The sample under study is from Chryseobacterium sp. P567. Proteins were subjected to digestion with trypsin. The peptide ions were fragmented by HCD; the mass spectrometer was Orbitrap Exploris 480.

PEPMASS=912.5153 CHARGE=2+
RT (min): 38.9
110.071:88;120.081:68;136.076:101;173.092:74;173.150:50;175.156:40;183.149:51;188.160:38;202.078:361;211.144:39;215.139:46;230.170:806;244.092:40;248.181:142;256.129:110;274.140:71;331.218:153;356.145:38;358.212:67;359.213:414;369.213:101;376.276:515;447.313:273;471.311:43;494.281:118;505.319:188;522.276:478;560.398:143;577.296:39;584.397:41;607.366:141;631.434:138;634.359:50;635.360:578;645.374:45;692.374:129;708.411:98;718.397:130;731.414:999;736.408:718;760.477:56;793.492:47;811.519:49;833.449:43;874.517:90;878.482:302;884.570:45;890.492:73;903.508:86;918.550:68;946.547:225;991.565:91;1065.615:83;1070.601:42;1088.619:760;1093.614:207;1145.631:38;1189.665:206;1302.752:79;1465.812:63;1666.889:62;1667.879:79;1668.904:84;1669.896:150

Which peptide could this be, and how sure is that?
- (+229.16)-EYLTPLFPEEK(+229.16) (high, 99%)

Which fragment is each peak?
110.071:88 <unknown>;120.081:68 <immonium F>;136.076:101 <immonium Y>;173.092:74 <unknown>;173.150:50 <unknown>;175.156:40 <unknown>;183.149:51 <internal-PL-CO>;188.160:38 <unknown>;202.078:361 <unknown>;211.144:39 <internal-PL>;215.139:46 <internal-LT>;230.170:806 <tag ion>;244.092:40 <unknown>;248.181:142 <unknown>;256.129:110 <unknown>;274.140:71 <unknown>;331.218:153 <a1>;356.145:38 <internal-PEE>;358.212:67 <internal-PLF>;359.213:414 <b1>;369.213:101 <unknown>;376.276:515 <y1>;447.313:273 <unknown>;471.311:43 <unknown>;494.281:118 <a2>;505.319:188 <y2>;522.276:478 <b2>;560.398:143 <unknown>;577.296:39 <unknown>;584.397:41 <unknown>;607.366:141 <a3>;631.434:138 <unknown>;634.359:50 <y3>;635.360:578 <b3>;645.374:45 <unknown>;692.374:129 <unknown>;708.411:98 <a4>;718.397:130 <b4-H2O>;731.414:999 <y4>;736.408:718 <b4>;760.477:56 <unknown>;793.492:47 <unknown>;811.519:49 <unknown>;833.449:43 <unknown>;874.517:90 <unknown>;878.482:302 <y5>;884.570:45 <unknown>;890.492:73 <unknown>;903.508:86 <precursor-H2O++>;918.550:68 <a6>;946.547:225 <b6>;991.565:91 <y6>;1065.615:83 <a7>;1070.601:42 <y7-H2O>;1088.619:760 <y7>;1093.614:207 <b7>;1145.631:38 <unknown>;1189.665:206 <y8>;1302.752:79 <y9>;1465.812:63 <y10>;1666.889:62 <unknown>;1667.879:79 <unknown>;1668.904:84 <unknown>;1669.896:150 <unknown>

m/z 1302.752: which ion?
The ion y9 gives the peak at m/z 1302.752; it corresponds to the last 9 residues (LTPLFPEEK), charge 1+.

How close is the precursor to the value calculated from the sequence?
The expected m/z is 912.5134, making the error +2.1 ppm.